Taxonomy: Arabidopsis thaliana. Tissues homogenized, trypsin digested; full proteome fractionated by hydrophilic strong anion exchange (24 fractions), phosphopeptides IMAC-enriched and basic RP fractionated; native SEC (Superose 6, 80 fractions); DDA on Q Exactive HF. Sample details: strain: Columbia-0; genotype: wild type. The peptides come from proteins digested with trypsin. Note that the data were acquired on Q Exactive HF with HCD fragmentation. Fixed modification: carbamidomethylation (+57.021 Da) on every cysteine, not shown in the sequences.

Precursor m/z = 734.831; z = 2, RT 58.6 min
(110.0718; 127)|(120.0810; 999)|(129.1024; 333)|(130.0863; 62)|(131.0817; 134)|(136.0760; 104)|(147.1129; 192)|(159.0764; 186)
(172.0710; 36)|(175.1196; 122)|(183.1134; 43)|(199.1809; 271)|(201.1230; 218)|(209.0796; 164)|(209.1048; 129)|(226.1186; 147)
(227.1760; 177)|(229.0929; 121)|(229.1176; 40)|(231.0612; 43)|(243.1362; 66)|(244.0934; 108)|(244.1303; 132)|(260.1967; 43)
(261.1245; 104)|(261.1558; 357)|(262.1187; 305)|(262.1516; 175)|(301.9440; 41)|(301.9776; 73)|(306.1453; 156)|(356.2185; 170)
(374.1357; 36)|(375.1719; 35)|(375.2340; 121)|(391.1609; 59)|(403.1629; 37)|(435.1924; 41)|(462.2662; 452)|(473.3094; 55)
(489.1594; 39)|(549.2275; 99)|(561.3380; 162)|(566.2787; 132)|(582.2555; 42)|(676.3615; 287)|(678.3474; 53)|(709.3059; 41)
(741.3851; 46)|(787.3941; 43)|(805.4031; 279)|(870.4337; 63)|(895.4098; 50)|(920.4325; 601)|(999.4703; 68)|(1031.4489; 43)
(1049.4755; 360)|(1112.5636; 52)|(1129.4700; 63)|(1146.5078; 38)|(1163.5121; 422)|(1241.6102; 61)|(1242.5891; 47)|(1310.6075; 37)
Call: SAFNEDEDVSLSR - 99%
Mods: none
Share of listed intensity explained: 59%
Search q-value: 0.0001
Residues the ladder does not order: S1-A2
Interpreted peaks: Imm-F (120.0810), a2+ (131.0817), b2+ (159.0764), y1+ (175.1196), internal SL-H2O (183.1134), internal SL (201.1230), internal NE (244.0934), internal FN (262.1187), y2+ (262.1516), b3+ (306.1453), y3+ (375.2340), internal FNE (391.1609), b4-NH3+ (403.1629), y4+ (462.2662), b5+ (549.2275), y5+ (561.3380), y10++ (582.2555), y6+ (676.3615), y7-H2O+ (787.3941), y7+ (805.4031), y8+ (920.4325), y9-H2O+ (1031.4489), y9+ (1049.4755), y10-NH3+ (1146.5078), y10+ (1163.5121), y11+ (1310.6075)